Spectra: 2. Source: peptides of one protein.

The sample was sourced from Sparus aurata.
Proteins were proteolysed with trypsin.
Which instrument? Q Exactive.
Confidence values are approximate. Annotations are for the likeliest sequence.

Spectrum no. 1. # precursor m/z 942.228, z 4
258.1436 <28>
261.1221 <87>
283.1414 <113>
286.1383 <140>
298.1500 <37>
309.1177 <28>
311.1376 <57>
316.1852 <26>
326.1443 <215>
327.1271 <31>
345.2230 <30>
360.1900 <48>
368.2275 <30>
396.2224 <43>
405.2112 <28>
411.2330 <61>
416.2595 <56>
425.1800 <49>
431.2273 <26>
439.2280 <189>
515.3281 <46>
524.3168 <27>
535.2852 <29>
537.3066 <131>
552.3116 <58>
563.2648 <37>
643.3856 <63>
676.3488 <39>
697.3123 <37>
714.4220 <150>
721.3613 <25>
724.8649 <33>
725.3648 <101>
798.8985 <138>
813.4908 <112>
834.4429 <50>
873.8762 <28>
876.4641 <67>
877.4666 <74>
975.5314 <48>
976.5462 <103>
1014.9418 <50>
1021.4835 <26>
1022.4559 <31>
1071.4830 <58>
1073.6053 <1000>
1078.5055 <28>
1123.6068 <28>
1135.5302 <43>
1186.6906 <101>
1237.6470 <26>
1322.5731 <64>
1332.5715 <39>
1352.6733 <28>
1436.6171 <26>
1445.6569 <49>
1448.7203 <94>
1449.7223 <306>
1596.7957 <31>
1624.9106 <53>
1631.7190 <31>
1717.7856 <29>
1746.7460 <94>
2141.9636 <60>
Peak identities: 261.1221 int. PY | 283.1414 a2 | 311.1376 b2 | 326.1443 int. PNN | 345.2230 y3 | 360.1900 int. PYV | 396.2224 int. PQGI | 416.2595 y4 | 425.1800 b3 | 431.2273 int. PYVA | 439.2280 int. IPNN | 515.3281 y5 | 537.3066 y10²⁺ | 552.3116 int. PNNLL | 643.3856 y6 | 714.4220 y7 | 813.4908 y8 | 873.8762 b16²⁺ | 976.5462 y9 | 1014.9418 b19²⁺ | 1071.4830 b20²⁺ | 1073.6053 y10 | 1186.6906 y11 | 1332.5715 b12 | 1445.6569 b13 | 1624.9106 y15 | 1631.7190 b15 | 1746.7460 b16 | 2141.9636 b20
Rank 1: YFNPIGAHC[Carbamidomethyl]SGQIGEDPQGIPNNLLPYVAQVAIGR [0.99]

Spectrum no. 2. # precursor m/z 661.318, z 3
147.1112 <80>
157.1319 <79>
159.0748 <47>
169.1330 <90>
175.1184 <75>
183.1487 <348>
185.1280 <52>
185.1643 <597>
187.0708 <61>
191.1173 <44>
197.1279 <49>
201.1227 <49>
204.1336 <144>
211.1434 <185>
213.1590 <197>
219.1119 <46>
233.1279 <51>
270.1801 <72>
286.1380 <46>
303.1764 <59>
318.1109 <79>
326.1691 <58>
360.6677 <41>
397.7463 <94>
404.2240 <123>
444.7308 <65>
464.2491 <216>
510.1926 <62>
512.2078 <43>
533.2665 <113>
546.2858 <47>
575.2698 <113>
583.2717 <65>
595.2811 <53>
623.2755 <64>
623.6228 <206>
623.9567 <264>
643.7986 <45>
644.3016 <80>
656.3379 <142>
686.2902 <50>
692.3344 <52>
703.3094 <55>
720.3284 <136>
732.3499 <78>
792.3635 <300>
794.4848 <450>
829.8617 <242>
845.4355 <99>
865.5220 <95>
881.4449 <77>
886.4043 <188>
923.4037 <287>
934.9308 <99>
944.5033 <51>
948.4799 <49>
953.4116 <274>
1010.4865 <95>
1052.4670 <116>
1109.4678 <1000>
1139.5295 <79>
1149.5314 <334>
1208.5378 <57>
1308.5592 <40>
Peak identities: 147.1112 y1 | 183.1487 a2 | 204.1336 y2 | 211.1434 b2 | 326.1691 int. PID | 464.2491 y4 | 510.1926 int. DEQH | 575.2698 y11²⁺ | 583.2717 int. PIDEQ | 623.6228 y17³⁺ | 623.9567 y17³⁺+i | 643.7986 y12²⁺ | 720.3284 int. PIDEQH | 829.8617 y15²⁺ | 886.4043 y16²⁺ | 934.9308 y17²⁺ | 953.4116 y9 | 1149.5314 y11
Rank 1: LPIDEQHPVGGC[Carbamidomethyl]TNPYGK [0.99]

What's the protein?
UDP-glucose 4-epimerase (GALE, A0A671YU19).

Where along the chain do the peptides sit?
LPIDEQHPVGGCTNPYGK (142-159), YFNPIGAHCSGQIGEDPQGIPNNLLPYVAQVAIGR (185-219).

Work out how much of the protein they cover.
In residues: 53 of 363, or 15%.